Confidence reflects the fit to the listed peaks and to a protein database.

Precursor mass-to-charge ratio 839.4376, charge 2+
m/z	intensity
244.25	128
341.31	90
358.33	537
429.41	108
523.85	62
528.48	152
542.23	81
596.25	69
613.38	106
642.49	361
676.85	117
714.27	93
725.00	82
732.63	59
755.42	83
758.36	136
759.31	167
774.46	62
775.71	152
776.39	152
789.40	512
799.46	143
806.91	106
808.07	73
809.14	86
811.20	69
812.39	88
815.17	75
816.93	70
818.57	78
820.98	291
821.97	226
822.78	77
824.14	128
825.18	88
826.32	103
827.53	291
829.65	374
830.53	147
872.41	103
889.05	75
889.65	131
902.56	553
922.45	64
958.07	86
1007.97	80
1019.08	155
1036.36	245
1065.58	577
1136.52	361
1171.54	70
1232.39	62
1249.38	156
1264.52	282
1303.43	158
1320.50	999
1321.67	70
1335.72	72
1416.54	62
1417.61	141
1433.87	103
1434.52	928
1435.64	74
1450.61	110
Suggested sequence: INDAQAYLFNVANPK
Est. probability: 99%
Modified residues: none; Molecular formula: C76H116N20O23; Monoisotopic mass: 1676.8522 Da; Precursor mass error: +5.0 ppm; Cleavages seen: 12 of 14; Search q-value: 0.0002; Order not shown by the fragments: I1-N2, P14-K15
Matched peaks:
244.25  y2
358.33  y3
429.41  y4
528.48  y5
542.23  b5
596.25  b6-17
613.38  b6
642.49  y6
758.36  b7-18
759.31  b7-17
776.39  b7
789.40  y7
872.41  b8-17
889.65  b8
902.56  y8
1036.36  b9
1065.58  y9
1136.52  y10
1232.39  b11-17
1249.38  b11
1264.52  y11
1320.50  b12
1321.67  b12 iso1
1335.72  y12
1416.54  b13-18
1417.61  b13-17
1434.52  b13
1435.64  b13 iso1
1450.61  y13

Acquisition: Species in the dataset: Bathymodiolus thermophilus and Bathymodiolus azoricus. Sample conditions: material: gill tissue. The peptides come from proteins digested with trypsin. Fragment m/z values are accurate only to about 0.5.